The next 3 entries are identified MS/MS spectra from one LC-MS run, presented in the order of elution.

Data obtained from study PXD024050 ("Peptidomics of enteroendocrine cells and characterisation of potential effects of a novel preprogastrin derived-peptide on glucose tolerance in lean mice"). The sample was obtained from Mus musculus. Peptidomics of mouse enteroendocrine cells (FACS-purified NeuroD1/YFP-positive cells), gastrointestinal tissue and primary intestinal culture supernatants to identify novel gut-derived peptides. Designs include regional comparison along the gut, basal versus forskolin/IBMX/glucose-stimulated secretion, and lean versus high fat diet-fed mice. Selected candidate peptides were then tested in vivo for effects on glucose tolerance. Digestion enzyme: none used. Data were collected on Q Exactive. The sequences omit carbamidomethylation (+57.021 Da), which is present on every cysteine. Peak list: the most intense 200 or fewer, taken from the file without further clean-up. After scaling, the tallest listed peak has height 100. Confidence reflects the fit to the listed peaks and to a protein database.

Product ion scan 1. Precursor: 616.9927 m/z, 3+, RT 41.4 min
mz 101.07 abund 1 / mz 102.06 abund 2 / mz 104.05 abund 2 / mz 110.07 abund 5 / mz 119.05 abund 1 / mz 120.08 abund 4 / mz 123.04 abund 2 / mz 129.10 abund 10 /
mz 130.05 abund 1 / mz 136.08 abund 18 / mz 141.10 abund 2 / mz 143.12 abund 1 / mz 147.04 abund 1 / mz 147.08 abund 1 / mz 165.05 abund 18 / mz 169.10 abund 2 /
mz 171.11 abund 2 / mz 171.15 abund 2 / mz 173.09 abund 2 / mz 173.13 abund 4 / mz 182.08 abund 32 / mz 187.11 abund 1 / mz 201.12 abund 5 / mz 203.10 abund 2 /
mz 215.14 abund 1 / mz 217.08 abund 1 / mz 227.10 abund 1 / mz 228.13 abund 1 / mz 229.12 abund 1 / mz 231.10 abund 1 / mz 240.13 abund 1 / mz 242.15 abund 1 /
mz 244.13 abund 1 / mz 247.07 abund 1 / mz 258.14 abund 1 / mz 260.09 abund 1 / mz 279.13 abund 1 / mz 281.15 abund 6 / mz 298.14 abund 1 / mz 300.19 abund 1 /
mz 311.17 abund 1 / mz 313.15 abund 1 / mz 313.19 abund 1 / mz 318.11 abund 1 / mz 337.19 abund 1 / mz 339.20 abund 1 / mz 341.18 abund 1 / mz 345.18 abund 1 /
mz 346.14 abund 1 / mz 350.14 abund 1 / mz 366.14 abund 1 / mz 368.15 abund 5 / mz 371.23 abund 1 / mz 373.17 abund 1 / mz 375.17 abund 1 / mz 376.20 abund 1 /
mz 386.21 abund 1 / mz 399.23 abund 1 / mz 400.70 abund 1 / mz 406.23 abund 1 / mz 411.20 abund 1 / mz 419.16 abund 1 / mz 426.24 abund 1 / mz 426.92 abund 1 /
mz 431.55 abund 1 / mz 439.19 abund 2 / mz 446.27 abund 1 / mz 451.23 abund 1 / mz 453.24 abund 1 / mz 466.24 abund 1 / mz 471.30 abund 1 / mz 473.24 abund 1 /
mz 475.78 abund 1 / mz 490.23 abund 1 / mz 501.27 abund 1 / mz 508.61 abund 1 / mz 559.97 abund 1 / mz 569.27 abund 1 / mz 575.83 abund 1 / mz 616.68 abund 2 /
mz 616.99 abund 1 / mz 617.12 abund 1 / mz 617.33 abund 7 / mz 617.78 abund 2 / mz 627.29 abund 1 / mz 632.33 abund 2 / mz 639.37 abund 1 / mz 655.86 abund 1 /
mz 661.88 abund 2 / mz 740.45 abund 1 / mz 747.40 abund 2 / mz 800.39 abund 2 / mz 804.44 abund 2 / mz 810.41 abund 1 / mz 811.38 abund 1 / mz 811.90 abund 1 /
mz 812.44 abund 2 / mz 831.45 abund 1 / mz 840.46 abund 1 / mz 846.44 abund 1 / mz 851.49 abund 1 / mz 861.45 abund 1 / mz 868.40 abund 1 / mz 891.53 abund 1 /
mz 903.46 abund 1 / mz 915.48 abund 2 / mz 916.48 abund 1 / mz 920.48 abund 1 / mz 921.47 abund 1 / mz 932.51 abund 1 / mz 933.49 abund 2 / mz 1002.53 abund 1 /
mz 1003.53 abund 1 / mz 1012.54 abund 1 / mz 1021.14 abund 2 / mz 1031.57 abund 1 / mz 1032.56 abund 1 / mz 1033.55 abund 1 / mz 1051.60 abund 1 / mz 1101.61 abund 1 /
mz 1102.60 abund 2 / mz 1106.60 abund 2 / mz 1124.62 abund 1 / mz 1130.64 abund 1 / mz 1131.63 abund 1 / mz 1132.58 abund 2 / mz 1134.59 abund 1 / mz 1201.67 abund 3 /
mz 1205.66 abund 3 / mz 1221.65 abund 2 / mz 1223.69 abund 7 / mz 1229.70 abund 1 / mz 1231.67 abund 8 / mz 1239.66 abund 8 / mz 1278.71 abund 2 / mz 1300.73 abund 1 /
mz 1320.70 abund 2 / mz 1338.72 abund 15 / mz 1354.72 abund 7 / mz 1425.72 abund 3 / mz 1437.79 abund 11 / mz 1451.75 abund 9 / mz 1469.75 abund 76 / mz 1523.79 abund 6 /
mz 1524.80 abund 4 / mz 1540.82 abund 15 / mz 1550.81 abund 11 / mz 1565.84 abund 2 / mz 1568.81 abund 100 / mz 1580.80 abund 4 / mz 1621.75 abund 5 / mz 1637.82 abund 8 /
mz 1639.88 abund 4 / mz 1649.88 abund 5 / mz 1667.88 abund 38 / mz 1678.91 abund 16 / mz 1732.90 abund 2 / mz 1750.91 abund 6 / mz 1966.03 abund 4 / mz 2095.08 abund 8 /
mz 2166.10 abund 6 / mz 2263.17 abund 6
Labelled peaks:
mz,ion
182.08,y1 +Y
281.15,y2 +V
231.10,b2 +TE
368.15,b3 +H
439.19,b4 +A
851.49,b7 +KRK
426.24,b7^2
1051.60,b9 +TV
1223.69,b11 +TA
1354.72,b12 +M
1469.75,b13 +D
1568.81,b14 +V
1667.88,b15 +V
350.14,b3-18
1205.66,b11-18
1451.75,b13-18
1550.81,b14-18
1649.88,b15-18
203.10,a2
411.20,a4
1540.82,a14
1639.88,a15
616.99,prec^3
173.09,internal TA
173.13,internal TV-28
201.12,internal TV
247.07,internal MD
318.11,internal AMD
346.14,internal MDV
419.16,internal TAMD
466.24,internal EHAK
102.06,imm(E)
104.05,imm(M)
110.07,imm(H)
136.08,imm(Y)
First choice: TEHAKRKTVTAMDVVY
Est. probability: 99%
Explained intensity: 58%; Backbone bonds with an ion: 10 of 15

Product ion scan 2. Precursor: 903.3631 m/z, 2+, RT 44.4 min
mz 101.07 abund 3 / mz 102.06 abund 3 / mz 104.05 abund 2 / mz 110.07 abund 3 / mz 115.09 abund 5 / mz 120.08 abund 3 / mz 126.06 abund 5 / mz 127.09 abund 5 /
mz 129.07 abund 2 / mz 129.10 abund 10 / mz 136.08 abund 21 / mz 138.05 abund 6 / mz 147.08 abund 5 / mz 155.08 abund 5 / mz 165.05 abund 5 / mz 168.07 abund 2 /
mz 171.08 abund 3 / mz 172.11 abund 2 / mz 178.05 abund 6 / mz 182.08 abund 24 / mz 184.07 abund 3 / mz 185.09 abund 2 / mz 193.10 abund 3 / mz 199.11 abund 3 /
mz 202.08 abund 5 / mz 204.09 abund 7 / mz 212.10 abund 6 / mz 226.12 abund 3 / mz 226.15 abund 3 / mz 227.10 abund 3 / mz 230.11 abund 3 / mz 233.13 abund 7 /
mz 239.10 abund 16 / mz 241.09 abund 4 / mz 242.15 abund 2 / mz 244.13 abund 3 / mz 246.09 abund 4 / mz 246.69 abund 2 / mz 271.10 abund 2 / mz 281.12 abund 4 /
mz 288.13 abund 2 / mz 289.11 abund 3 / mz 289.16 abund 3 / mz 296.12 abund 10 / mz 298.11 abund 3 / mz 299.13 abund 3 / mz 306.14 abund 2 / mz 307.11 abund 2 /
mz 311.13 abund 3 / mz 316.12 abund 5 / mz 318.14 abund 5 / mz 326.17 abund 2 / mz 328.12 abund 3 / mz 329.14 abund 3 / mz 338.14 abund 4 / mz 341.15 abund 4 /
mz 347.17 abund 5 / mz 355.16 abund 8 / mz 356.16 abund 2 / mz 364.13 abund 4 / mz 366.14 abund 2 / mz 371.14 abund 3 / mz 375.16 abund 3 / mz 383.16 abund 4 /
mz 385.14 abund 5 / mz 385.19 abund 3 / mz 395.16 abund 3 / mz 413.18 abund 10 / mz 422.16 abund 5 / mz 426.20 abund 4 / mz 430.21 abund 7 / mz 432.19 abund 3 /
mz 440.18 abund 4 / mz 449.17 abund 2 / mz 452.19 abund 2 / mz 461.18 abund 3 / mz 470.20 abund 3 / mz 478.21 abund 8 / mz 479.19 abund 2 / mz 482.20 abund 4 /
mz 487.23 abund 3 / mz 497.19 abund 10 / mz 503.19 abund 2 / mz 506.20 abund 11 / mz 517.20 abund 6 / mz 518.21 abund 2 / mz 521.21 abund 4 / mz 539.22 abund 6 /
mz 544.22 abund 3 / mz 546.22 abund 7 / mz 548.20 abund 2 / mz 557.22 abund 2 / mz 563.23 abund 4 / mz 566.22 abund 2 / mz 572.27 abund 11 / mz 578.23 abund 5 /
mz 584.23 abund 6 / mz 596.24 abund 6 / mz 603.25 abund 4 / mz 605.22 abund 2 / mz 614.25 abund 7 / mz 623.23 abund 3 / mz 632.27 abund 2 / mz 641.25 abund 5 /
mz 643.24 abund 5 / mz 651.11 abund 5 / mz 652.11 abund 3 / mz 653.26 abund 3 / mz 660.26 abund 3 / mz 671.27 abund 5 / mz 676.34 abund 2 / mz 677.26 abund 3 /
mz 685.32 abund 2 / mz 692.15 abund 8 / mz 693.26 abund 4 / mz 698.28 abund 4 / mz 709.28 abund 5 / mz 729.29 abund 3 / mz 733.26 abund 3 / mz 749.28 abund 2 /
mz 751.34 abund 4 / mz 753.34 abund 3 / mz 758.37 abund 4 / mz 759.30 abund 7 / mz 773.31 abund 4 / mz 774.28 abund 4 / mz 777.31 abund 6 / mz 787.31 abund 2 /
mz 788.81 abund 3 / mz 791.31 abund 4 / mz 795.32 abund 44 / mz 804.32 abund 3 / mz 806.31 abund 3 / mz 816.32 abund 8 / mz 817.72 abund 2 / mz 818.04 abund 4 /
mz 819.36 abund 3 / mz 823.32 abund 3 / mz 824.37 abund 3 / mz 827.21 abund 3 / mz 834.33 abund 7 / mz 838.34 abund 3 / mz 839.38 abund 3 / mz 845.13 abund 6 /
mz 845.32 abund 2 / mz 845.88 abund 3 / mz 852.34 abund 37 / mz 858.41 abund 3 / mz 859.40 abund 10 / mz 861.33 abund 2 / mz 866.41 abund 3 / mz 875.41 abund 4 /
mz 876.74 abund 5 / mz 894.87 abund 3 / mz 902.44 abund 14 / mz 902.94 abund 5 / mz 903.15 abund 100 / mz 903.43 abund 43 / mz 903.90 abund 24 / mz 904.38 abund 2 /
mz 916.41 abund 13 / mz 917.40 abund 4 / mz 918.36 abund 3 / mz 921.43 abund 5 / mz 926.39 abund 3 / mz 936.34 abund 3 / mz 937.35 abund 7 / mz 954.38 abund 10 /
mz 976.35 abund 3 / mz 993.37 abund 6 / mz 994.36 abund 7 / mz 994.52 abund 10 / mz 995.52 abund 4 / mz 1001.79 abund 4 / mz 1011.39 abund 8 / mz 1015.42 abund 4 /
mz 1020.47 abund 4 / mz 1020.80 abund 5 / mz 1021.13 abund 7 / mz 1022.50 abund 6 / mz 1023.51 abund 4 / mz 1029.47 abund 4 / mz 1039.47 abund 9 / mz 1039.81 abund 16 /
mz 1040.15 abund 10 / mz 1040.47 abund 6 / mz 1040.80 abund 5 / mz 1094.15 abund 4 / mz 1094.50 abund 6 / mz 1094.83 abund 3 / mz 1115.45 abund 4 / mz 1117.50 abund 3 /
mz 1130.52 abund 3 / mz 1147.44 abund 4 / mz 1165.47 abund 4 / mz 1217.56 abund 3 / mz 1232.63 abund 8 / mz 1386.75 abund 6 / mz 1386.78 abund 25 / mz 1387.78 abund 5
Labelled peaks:
mz,ion
182.08,y1 +Y
239.10,y2 +G
296.12,y3 +G
383.16,y4 +S
440.18,y5 +G
497.19,y6 +G
584.23,y7 +S
641.25,y8 +G
795.32,y10 +PG
852.34,y11 +G
1015.42,y12 +Y
246.09,b3 +MGG
506.20,b5 +PY
563.23,b6 +G
677.26,b8 +GG
791.31,b9 +N
954.38,b10 +Y
1011.39,b11 +G
1165.47,b13 +PG
422.16,y5-18
479.19,y6-18
566.22,y7-18
623.23,y8-18
777.31,y10-18
834.33,y11-18
773.31,b9-18
774.28,b9-17
937.35,b10-17
993.37,b11-18
994.36,b11-17
1147.44,b13-18
478.21,a5
926.39,a10
184.07,internal GGS-18
202.08,internal GGS
212.10,internal GGP
289.11,internal SGGS
299.13,internal PGGS
318.14,internal GPY
356.16,internal PGGSG
375.16,internal GGPY
413.18,internal PGGSGG
104.05,imm(M)
136.08,imm(Y)
First choice: MGGPYGGGNYGPGGSGGSGGY
Est. probability: 99%
Explained intensity: 29%; Backbone bonds with an ion: 15 of 20

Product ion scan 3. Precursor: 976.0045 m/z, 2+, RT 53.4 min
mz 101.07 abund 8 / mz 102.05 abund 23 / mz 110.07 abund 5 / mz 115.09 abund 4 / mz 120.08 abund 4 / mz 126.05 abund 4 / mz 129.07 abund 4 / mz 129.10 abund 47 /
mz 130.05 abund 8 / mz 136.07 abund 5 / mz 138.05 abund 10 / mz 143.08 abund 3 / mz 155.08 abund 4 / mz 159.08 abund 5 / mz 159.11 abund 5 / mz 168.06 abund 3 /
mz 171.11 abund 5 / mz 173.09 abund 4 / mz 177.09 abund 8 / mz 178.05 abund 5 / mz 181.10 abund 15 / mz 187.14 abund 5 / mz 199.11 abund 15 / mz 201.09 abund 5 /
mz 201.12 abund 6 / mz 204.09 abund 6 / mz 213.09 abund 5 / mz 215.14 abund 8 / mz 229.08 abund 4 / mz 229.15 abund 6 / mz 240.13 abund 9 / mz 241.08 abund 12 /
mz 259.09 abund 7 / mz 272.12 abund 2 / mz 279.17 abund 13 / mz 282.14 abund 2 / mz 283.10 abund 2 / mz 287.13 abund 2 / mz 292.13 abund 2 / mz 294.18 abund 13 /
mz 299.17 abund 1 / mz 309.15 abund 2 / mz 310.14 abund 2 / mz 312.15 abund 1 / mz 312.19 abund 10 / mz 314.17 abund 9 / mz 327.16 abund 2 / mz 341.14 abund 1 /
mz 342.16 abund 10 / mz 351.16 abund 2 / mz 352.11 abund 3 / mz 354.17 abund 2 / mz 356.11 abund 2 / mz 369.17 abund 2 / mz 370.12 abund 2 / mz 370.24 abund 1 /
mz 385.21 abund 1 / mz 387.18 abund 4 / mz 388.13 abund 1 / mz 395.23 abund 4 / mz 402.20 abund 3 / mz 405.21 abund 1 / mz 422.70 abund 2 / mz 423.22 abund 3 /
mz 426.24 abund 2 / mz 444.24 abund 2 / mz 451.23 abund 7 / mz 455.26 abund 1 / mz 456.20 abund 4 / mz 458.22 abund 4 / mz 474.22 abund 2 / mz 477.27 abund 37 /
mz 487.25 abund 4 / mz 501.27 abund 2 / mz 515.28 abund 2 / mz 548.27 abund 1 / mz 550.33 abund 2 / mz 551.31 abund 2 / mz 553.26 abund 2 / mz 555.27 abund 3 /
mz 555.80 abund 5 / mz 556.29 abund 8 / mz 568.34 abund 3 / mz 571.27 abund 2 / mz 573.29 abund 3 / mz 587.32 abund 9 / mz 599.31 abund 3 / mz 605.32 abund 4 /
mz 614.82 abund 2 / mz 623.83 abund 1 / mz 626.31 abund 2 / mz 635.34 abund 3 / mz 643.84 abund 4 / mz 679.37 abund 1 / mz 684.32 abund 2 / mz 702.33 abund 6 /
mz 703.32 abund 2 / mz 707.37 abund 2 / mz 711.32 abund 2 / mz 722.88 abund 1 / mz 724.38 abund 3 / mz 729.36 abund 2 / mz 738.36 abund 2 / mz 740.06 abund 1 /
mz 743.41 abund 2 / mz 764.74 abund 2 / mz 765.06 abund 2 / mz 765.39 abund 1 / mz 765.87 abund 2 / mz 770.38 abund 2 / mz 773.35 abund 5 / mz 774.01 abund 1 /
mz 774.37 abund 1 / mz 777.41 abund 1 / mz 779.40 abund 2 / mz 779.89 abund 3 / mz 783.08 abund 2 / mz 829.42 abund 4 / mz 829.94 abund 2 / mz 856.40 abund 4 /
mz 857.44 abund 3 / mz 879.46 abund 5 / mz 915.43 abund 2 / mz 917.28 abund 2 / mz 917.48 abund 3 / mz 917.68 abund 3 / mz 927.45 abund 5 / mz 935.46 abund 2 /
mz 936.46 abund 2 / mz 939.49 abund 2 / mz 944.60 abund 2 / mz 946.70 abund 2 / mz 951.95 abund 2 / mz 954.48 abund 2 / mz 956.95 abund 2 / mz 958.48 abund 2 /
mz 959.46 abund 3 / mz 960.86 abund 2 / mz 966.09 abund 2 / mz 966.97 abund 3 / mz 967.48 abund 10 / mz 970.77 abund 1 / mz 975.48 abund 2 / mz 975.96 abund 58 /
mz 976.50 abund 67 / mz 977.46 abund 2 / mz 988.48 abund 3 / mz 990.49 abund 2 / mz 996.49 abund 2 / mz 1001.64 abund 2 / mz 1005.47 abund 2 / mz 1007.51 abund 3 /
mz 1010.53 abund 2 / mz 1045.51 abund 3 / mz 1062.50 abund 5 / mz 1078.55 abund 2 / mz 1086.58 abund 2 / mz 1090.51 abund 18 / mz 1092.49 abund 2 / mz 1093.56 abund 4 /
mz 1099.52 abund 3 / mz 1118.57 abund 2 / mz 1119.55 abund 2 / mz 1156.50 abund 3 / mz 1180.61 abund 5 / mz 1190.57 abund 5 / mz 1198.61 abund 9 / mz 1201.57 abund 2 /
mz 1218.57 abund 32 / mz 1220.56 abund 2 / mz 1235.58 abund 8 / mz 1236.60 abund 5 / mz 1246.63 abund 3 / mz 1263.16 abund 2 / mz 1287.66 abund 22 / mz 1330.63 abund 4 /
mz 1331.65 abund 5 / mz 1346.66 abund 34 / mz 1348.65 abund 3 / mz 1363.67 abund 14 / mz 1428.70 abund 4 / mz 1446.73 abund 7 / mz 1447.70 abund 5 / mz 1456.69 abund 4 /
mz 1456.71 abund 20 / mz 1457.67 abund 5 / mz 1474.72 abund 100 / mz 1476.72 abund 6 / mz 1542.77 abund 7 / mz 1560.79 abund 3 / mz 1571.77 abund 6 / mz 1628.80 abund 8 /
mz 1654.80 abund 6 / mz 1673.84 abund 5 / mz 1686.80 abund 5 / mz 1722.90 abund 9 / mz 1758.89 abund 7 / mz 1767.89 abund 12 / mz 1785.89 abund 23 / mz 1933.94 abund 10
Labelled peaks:
mz,ion
279.17,y2 +IF
477.27,y4 +PT
605.32,y5 +Q
1722.90,y14
229.08,b2 +(+42.01)-AD
342.16,b3 +I
571.27,b5 +QT
856.40,b7 +ER
927.45,b8 +A
1090.51,b9 +Y
1218.57,b10 +Q
1346.66,b11 +K
1474.72,b12 +Q
1571.77,b13 +P
1785.89,b15 +TI
587.32,y5-18
1007.51,y8-17
1078.55,y9-17
553.26,b5-18
1456.71,b12-18
1457.67,b12-17
729.36,b12-17^2
1654.80,b14-18
1767.89,b15-18
201.09,a2
314.17,a3
1190.57,a10
1446.73,a12
967.48,prec-17^2
171.11,internal PT-28
181.10,internal PT-18
187.14,internal TI-28
199.11,internal PT
215.14,internal TI
292.13,internal YQ
294.18,internal PTI-18
309.15,internal QPT-18
312.19,internal PTI
327.16,internal QPT
385.21,internal QKQ
455.26,internal KQPT
458.22,internal DIQT
101.07,imm(Q)
102.05,imm(E)
120.08,imm(F)
136.07,imm(Y)
First choice: (+42.01)-ADIQTERAYQKQPTIF
Est. probability: 99%
Explained intensity: 43%; Backbone bonds with an ion: 12 of 15